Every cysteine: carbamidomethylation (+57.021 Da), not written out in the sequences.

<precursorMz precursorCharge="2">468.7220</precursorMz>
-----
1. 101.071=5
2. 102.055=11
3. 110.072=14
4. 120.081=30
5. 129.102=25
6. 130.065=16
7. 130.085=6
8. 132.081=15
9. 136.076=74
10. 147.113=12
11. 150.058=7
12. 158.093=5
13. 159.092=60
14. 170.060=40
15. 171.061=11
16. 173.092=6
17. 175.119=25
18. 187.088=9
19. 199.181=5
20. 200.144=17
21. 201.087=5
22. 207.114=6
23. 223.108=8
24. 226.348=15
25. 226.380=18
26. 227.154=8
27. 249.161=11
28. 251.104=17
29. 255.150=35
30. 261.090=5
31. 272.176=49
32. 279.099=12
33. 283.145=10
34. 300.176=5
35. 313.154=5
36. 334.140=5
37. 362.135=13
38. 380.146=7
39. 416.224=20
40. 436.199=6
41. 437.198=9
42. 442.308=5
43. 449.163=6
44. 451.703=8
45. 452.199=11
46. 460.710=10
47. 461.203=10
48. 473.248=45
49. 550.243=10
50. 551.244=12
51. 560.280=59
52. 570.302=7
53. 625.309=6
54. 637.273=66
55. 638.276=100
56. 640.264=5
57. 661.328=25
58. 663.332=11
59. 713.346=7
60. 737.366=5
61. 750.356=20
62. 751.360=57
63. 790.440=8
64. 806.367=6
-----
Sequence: WLSNTCR
ID confidence: strong
PTMs: only the fixed ones | Elemental formula: C39H61N13O12S | Precursor mass error: +1.2 ppm | Explained intensity: 21% | Bond coverage: 5 of 6 | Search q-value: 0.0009 | Order not fixed by the main ion series: T5-C6
Identified fragments:
m/z 637.273: y5
m/z 159.092: W immonium
m/z 272.176: a2
m/z 175.119: y1
m/z 750.356: y6
m/z 550.243: y4
m/z 436.199: y3
m/z 300.176: b2
m/z 158.093: y1-NH3

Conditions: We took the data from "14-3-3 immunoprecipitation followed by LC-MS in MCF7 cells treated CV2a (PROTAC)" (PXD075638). Sample species: Homo sapiens. The sample: strain: MCF7; material: cells; extract: pan-14-3-3 immunoprecipitation. Digestion was done with trypsin. The spectra come from Orbitrap Exploris 480, and fragmentation was by HCD.